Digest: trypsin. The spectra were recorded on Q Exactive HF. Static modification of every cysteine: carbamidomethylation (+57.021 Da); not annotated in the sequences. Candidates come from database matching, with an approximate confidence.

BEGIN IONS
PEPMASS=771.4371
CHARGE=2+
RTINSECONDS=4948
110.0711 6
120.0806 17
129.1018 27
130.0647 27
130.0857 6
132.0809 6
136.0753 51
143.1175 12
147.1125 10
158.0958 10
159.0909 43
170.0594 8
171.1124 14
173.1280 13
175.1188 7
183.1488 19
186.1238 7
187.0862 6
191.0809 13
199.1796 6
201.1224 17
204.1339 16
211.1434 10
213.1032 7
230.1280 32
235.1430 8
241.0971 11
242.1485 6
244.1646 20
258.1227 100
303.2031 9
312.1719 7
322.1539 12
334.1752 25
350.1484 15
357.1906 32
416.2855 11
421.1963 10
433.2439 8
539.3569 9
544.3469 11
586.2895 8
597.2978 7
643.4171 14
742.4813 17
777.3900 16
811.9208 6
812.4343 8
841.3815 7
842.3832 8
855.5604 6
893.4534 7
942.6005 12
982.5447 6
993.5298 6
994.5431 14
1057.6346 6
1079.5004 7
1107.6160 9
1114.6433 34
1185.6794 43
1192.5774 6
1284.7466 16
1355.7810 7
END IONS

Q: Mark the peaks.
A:
- y1 +K, 147.1125
- y2 +G, 204.1339
- y3 +V, 303.2031
- y4 +L, 416.2855
- y5 +Q, 544.3469
- y6 +V, 643.4171
- y7 +V, 742.4813
- y8 +I, 855.5604
- y9 +S, 942.6005
- y10 +D, 1057.6346
- y11 +G, 1114.6433
- y12 +A, 1185.6794
- y13 +V, 1284.7466
- y14 +A, 1355.7810
- b2 +WA, 258.1227
- b3 +V, 357.1906
- y1-H2O, 129.1018
- y1-NH3, 130.0857
- y2-H2O, 186.1238
- a2, 230.1280
- internal AV-CO, 143.1175
- internal AV, 171.1124
- internal SI-CO, 173.1280
- internal SI, 201.1224
- internal QL, 242.1485
- immonium W, 159.0909

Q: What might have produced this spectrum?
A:
  WAVAGDSIVVQLVGK | 0.99

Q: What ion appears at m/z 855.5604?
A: Peak at m/z 855.5604, assigned y8: the last 8 residues (IVVQLVGK), charge 1+.

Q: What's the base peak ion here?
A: The peak at m/z 258.1227 is b2: the first 2 residues (WA), charge 1+.

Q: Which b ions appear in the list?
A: b2 and b3.